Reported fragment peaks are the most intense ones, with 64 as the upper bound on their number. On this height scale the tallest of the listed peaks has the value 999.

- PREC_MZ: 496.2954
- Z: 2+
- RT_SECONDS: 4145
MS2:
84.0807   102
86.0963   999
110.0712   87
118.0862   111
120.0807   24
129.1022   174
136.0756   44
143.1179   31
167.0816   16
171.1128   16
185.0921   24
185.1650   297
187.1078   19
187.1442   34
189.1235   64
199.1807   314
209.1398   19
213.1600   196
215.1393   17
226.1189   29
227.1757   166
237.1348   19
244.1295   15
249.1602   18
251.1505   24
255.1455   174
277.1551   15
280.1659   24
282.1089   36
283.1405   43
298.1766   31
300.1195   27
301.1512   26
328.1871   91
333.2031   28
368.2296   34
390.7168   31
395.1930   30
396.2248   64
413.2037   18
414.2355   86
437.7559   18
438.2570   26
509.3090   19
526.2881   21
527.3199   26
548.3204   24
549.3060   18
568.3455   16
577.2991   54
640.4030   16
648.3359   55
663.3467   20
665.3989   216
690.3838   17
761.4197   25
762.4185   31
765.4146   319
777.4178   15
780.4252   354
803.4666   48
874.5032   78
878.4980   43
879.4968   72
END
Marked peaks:
  86.0963 imm(L/I)
  765.4146 y7
  199.1807 a2
  227.1757 b2
  118.0862 y1
  84.0807 imm(K-NH3)
  414.2355 internal LGDK
  874.5032 b8
  189.1235 y2
  803.4666 b7
  136.0756 imm(Y)
  878.4980 y8
  301.1512 internal GDK
  527.3199 b5
  509.3090 b5-H2O
  249.1602 internal LY-CO
  437.7559 b8++
  690.3838 y6-H2O
  640.4030 b6
  171.1128 y2-H2O
  277.1551 internal LY
  244.1295 internal DK
Peptide matches:
  LLGDKLYAV, high, 99%
Mods: none; Chemical formula: C47H78N10O13; Monoisotopic mass: 990.5750 Da; Bonds covered: 6 of 8; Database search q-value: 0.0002; From protein: Kelch-like protein 5 (KLHL5, Q96PQ7); Protein positions: 705-713; Species: Homo sapiens; Precursor neutral mass: 990.576 Da; Order not fixed by the main ion series: G3-K5
Apparently also in the isolation window: IVDPSLIHV/2 at m/z 496.79, with b2 213.1600, y2 255.1455, b3 328.1871, y3 368.2296, y5 568.3455, y6 665.3989, y7 780.4252, y8 879.4968

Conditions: Origin (species): Homo sapiens. Sample details: run type: fraction series; strain: SK-N-MC expressing HLA-A*02:01; material: cells; health: Ewing sarcoma; treatment: interferon gamma; dose: 100 IU/mL; time: 24 h; extract: HLA class I peptides (bb7.2 immunoprecipitation); fraction: 2. Protease treatment was omitted before the peptides were measured. Fragment spectra were generated by HCD and measured on Orbitrap Fusion.